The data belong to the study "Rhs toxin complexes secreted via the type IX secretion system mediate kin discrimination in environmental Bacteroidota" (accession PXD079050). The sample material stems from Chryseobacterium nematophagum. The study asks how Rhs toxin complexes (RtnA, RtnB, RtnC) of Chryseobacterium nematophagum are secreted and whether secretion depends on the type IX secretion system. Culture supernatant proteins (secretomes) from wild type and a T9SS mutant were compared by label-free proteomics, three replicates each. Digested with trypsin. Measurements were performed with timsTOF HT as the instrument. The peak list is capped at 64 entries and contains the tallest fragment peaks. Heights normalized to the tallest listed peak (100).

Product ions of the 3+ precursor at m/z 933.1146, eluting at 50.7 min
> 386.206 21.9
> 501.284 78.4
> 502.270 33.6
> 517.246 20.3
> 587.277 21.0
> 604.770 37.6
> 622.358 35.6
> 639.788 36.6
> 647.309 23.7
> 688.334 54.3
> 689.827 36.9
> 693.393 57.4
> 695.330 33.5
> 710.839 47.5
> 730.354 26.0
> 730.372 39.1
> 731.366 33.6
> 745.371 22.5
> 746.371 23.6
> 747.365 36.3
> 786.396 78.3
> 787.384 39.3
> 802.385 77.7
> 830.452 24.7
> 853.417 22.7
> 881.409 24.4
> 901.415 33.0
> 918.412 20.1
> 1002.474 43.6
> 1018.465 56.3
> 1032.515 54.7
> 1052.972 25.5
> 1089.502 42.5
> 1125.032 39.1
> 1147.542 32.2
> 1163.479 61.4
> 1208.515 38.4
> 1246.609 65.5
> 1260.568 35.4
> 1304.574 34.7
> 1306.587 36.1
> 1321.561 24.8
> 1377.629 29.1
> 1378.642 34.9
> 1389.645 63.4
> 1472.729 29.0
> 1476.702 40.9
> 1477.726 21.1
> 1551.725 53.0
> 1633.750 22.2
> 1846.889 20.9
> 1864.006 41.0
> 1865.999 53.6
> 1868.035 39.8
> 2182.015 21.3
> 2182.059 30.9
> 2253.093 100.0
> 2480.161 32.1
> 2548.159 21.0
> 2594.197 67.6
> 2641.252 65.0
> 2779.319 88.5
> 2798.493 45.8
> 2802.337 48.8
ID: GVC(cam)DLADKYDALVMVDDSHATGFIGK (prob. 99%)
Modified residues: carbamidomethylation on C3; Theoretical neutral mass: 2796.3099 Da; Mass error: +4.3 ppm; Explained intensity: 36%; Bond coverage: 13 of 25; Source protein: 2-amino-3-ketobutyrate coenzyme A ligase (kbl, A0A3M7TGQ2); Position in protein: 195-220; Residues the ladder does not order: G1-V2, C3-L5, D7-A11, D17-S18, T21-I24, G25-K26
Fragment matches: 2253.09 y21, 786.40 y15-H2O++, 2594.20 b24, 1246.61 y12, 2641.25 y24, 693.39 y7, 1032.52 y10, 1551.73 b14, 710.84 b13++, 1476.70 y14, 1208.52 b11, 604.77 b11++, 622.36 y6, 1304.57 b12-NH3, 1147.54 y11, 2182.06 y20, 730.35 y14-NH3++, 1052.97 b19++, 830.45 y8, 1633.75 b15-NH3